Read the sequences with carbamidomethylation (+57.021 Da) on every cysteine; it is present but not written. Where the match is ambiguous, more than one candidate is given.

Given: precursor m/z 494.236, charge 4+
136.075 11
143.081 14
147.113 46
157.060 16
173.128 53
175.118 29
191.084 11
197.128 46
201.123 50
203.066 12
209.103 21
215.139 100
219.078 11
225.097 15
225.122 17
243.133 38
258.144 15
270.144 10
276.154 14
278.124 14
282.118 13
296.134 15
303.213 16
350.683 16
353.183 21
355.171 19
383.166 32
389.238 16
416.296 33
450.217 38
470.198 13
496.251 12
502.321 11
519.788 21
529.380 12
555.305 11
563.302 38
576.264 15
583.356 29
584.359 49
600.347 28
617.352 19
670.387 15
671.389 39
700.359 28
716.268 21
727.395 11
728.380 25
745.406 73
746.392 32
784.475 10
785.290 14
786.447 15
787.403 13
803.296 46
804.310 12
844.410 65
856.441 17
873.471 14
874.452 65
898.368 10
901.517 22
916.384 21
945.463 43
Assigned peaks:
m/z 147.113: y1 +K
m/z 276.154: y2 +E
m/z 450.217: y4 +SS
m/z 563.302: y5 +L
m/z 700.359: y6 +H
m/z 350.683: y6^2
m/z 844.410: y8 +GS
m/z 945.463: y9 +T
m/z 201.123: b2 +LS
m/z 496.251: b5 +SAH
m/z 916.384: b9
m/z 258.144: y2-H2O
m/z 270.144: b3-H2O
m/z 898.368: b9-H2O
m/z 173.128: a2
m/z 278.124: SAH-H2O internal
m/z 282.118: GSH internal
m/z 296.134: SAH internal
m/z 383.166: SSAH internal
Putative peptide: LSSAHSMSDLTGSHLSSEK, 99%
Mods: none | Molecular formula: C80H132N24O32S | Monoisotopic mass: 1972.9160 Da | Share of listed intensity explained: 33% | Bonds covered: 10 of 18 | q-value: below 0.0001 | From protein: Rab11 family-interacting protein 2 (Rab11fip2, G3XA57) | Residues: 222-240

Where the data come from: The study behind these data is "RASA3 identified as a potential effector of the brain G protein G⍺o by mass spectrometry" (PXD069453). The biological material was derived from Mus musculus. Peptides were generated by digestion with trypsin. The instrument was Q Exactive Plus.